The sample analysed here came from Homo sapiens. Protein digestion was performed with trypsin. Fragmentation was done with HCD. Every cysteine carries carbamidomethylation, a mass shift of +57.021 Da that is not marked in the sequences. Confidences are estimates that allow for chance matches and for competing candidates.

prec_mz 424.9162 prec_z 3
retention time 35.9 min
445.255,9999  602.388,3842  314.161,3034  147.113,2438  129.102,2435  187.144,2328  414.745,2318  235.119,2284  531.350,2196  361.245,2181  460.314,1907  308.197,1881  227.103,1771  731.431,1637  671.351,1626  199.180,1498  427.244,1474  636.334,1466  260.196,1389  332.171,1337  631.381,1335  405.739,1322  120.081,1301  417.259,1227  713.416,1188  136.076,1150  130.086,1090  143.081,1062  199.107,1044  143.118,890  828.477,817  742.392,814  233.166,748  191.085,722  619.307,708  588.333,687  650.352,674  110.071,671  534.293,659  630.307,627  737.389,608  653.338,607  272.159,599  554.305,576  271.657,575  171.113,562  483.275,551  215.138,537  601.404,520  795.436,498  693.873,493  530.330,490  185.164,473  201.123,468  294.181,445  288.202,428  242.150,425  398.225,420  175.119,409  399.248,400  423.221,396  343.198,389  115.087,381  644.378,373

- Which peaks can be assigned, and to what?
    147.113 y1
  260.196 y2
  361.245 y3
  460.314 y4
  531.350 y5
  602.388 y6
  731.431 y7
  828.477 y8
  414.745 y8^2
  235.119 b2
  332.171 b3
  445.255 b4
  271.657 b5^2
  671.351 b6
  742.392 b7
  129.102 y1-H2O
  130.086 y1-NH3
  713.416 y7-H2O
  405.739 y8-H2O^2
  314.161 b3-H2O
  427.244 b4-H2O
  653.338 b6-H2O
  417.259 a4
  115.087 AA-CO internal
  143.081 AA internal
  143.118 AV-CO internal
  171.113 AV internal
  187.144 TL-CO internal
  199.107 PE-CO internal
  201.123 VT internal
  215.138 TL internal
  227.103 PE internal
  242.150 AAV internal
  272.159 AVT internal
  308.197 PPL internal
  343.198 AAVT internal
  534.293 PPLPE internal
  110.071 imm H

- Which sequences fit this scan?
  {"HPPLPEAAVTLK": "secure"}